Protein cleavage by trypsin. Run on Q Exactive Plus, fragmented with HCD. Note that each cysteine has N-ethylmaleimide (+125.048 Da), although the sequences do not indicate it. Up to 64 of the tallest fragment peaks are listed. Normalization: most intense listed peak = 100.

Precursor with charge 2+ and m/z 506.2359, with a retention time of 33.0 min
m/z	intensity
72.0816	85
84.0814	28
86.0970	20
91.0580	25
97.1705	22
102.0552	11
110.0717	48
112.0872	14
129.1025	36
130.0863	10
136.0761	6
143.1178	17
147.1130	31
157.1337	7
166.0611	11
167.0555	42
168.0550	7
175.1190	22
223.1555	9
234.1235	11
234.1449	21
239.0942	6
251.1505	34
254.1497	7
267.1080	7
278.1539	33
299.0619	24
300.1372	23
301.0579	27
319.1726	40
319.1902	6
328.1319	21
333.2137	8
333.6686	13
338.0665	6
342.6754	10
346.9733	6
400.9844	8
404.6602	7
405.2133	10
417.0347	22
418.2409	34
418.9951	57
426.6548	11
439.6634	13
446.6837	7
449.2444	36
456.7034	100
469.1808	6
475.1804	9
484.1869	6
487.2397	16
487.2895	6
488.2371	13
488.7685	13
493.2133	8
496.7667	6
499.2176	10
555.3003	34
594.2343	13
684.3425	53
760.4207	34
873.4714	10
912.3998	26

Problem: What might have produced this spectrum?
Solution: VCEHVGSR 99%

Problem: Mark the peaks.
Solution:
- 72.0816: imm. V
- 102.0552: imm. E
- 110.0717: imm. H
- 112.0872: imm. R-17
- 175.1190: y(1)
- 267.1080: internal EH
- 278.1539: y(5)^2+
- 300.1372: a(2)
- 319.1726: y(3)
- 328.1319: b(2)
- 333.6686: y(6)-18^2+
- 342.6754: y(6)^2+
- 418.2409: y(4)
- 456.7034: y(7)^2+
- 555.3003: y(5)
- 594.2343: b(4)
- 684.3425: y(6)
- 912.3998: y(7)

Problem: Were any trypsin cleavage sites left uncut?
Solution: None present.

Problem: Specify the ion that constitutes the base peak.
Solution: The m/z 456.7034 peak is y(7)^2+, meaning the last 7 residues (CEHVGSR), charge 2+.

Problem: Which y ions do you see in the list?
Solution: y1, y3, y4, y5, y6 and y7.